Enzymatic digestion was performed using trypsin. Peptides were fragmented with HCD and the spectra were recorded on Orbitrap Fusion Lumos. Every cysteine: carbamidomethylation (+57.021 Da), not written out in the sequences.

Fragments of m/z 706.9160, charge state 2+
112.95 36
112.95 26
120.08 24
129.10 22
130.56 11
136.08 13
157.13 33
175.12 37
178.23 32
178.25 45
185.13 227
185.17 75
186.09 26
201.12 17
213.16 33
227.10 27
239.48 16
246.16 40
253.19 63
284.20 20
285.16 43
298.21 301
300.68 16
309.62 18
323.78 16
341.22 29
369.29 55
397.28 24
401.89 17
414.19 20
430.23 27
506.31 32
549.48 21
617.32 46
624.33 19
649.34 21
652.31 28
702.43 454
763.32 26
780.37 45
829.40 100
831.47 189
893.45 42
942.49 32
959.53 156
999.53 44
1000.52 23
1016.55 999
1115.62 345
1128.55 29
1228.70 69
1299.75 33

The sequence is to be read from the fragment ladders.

Neutral mass 1411.817 Da (precursor m/z 706.9160, 2+).

y ladder as read from the C-terminus, with water plus a proton (19.018) as the base:
y1 175.12: +156.10 = R
y2 246.16: +71.04 = A
y4 506.31: +260.15 = a gap that may be F + L/I (this step gives no order)
y6 702.43: +196.12 = a gap that may be P + V (this step gives no order)
y7 831.47: +129.04 = E
y8 959.53: +128.06 = Q
y9 1016.55: +57.02 = G
y10 1115.62: +99.07 = V
y11 1228.70: +113.08 = L/I
y12 1299.75: +71.05 = A
From the last y ion to the whole peptide (MH+): 113.07 = L/I

From a start of one proton (1.007), the b ions read from the N-terminal end:
b2 185.13: +184.12 = a gap that may be A + L/I (this step gives no order)
b3 298.21: +113.08 = L/I
b4 397.28: +99.07 = V

Together the steps give LALVGQE<gap 196.12><gap 260.15>AR, with each open stretch written as its mass. L stands for leucine or isoleucine, which have the same mass.

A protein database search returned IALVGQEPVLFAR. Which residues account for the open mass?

The gap of 196.12 is PV, calculated 196.121.
The gap of 260.15 is LF, calculated 260.152.
The peptide's calculated mass is 1411.819 Da.

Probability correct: 99%
Annotated peaks: 1016.55 (y_9); 702.43 (y_6); 1115.62 (y_10); 298.21 (b_3); 185.13 (b_2); 831.47 (y_7); 959.53 (y_8); 185.17 (internal LV-CO); 1228.70 (y_11); 369.29 (a_4); 999.53 (y_9-NH3); 285.16 (internal VGQ); 246.16 (y_2); 175.12 (y_1); 213.16 (internal LV); 157.13 (a_2); 1299.75 (y_12); 506.31 (y_4); 341.22 (internal ALVG); 227.10 (internal EP); 186.09 (internal GQ); 397.28 (b_4); 120.08 (imm(F)); 284.20 (internal ALV)